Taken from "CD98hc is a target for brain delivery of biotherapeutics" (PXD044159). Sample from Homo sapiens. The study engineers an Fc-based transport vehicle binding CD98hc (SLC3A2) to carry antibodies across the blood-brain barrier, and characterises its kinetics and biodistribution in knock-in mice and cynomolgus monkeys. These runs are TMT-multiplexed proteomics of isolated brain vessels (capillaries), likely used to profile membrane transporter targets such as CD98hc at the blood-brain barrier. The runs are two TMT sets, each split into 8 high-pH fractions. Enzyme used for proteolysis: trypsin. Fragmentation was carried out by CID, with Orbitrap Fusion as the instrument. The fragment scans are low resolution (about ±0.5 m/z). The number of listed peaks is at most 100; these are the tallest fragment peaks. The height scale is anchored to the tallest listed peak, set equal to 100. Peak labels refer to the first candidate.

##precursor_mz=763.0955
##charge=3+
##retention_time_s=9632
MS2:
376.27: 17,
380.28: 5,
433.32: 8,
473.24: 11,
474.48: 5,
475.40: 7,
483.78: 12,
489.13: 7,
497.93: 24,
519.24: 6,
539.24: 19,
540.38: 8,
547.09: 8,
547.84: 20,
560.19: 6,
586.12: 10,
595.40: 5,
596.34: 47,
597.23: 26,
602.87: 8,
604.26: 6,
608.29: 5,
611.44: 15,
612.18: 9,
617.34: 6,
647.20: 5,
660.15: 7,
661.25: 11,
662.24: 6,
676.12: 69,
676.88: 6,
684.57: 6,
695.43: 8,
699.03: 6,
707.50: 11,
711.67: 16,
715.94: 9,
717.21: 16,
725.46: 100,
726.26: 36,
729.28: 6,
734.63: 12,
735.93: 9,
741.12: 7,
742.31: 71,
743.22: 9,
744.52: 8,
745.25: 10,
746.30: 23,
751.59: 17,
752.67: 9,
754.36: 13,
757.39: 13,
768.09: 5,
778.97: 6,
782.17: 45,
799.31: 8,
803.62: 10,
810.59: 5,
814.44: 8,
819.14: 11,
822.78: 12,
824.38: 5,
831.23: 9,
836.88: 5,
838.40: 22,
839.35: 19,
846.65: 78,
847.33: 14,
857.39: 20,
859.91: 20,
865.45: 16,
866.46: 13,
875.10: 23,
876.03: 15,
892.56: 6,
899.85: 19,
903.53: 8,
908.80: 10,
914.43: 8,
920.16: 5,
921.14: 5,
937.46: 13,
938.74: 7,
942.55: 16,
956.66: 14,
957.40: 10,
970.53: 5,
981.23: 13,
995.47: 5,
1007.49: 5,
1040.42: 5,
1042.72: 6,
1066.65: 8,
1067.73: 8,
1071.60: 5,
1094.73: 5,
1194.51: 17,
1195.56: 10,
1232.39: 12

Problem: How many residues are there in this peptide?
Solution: 16 residues long.

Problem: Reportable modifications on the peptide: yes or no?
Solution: Yep: a TMT 6/10/11-plex tag on the N-terminus and a TMT 6/10/11-plex tag on K16.

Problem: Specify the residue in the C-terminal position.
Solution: The residue is lysine (K).

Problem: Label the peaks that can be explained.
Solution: {"y1 +K(+229.16)": 376.27, "y2 +Y": 539.24, "y3 +G": 596.34, "y5 +LE": 838.40, "y7 +EV": 1066.65, "y8 +Q": 1194.51, "y10(2+) +HV": 715.94, "b6": 857.39, "b7(2+) +H": 497.93, "b9(2+) +VQ": 611.44, "b10(2+) +E": 676.12, "b12(2+) +VL": 782.17, "b13(2+) +E": 846.65, "b14(2+) +G": 875.10, "b15(2+) +Y": 956.66, "b4-H2O": 612.18, "a3": 473.24, "y4 or b11(2+)": 725.46, "y6 or y14(2+)": 937.46, "y2 isotope": 540.38, "y8 isotope": 1195.56}

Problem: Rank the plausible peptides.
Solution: (+229.16)-LASELNHVQEVLEGYK(+229.16)
Assignment confidence: 0.99

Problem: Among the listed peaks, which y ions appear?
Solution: y1, y2, y3, y5, y7, y8 and y10.